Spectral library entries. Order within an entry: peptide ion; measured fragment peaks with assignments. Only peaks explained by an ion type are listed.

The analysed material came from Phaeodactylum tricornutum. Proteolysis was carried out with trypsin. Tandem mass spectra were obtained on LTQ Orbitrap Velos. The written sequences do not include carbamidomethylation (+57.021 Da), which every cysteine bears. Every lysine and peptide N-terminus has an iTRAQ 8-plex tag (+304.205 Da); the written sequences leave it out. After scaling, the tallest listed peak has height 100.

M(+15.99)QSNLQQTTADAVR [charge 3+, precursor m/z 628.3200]
101.07   20 imm Q
345.22   9 y3
422.22   14 y8-H2O++
452.24   28 b1
460.25   16 y4
486.25   21 y9-H2O++
531.29   37 y5
580.30   23 b2
622.32   29 p-H2O+++
632.34   61 y6
667.33   11 b3
733.38   83 y7
781.38   88 b4
843.43   20 y8-H2O
844.42   17 y8-NH3
861.44   100 y8
894.46   55 b5
972.47   11 y9-NH3
989.50   31 y9
1022.52   37 b6
1150.57   8 b7
Conf.: 99%

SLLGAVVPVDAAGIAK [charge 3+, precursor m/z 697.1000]
169.13   7 int(VP-CO)
197.13   6 int(VP)
305.21   5 tag ion
312.15   22 int(PVD)
373.74   8 y5-NH3++
383.19   18 int(PVDA)
451.32   27 y1
454.23   10 int(PVDAA)
505.32   2 b2
511.25   9 int(PVDAAG)
522.35   54 y2
573.34   29 y9++
618.41   3 b3
622.88   5 y10++
635.43   12 y3
663.90   15 y11-NH3++
675.43   2 b4
692.46   40 y4
699.42   12 y12-NH3++
727.93   12 y13-NH3++
746.47   15 b5
763.49   15 y5
834.53   4 y6
845.54   33 b6
944.60   100 b7
949.56   9 y7
1140.73   3 b9
1145.68   27 y9
1255.75   2 b10
1454.86   4 b13
Conf.: 99%

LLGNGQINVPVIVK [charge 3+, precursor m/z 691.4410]
101.07   3 imm Q
169.13   21 int(VP-CO)
186.09   5 int(GQ)
197.13   29 int(VP)
228.13   13 int(IN)
229.09   6 int(GNG)
305.21   14 tag ion
310.21   14 int(PVI)
418.29   31 b1
430.30   20 y5++
451.32   49 y1
531.38   30 b2
550.38   43 y2
588.40   11 b3
663.47   37 y3
702.44   16 b4
759.46   11 b5
762.53   10 y4
859.59   100 y5
870.49   7 b6-NH3
887.52   72 b6
958.66   4 y6
1000.61   16 b7
1072.70   6 y7
1097.64   4 b8-NH3
1114.65   38 b8
1213.72   19 b9
Conf.: 99%

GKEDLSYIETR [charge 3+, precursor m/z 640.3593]
136.08   14 imm Y
175.12   30 y1
259.14   9 y2-NH3
276.17   100 y2
305.21   17 tag ion
362.23   13 b1
397.77   13 b2++
405.21   9 y3
462.29   12 b3++
518.29   11 y4
519.80   86 b4++
576.34   17 b5++
610.86   14 b6-H2O++
619.86   25 b6++
634.35   21 p-H2O+++
681.36   18 y5
692.39   12 b7-H2O++
701.39   31 b7++
757.93   14 b8++
768.39   20 y6
822.45   41 b9++
881.47   61 y7
996.50   12 y8
1125.54   10 y9
1126.54   10 y9 13C
Conf.: 99%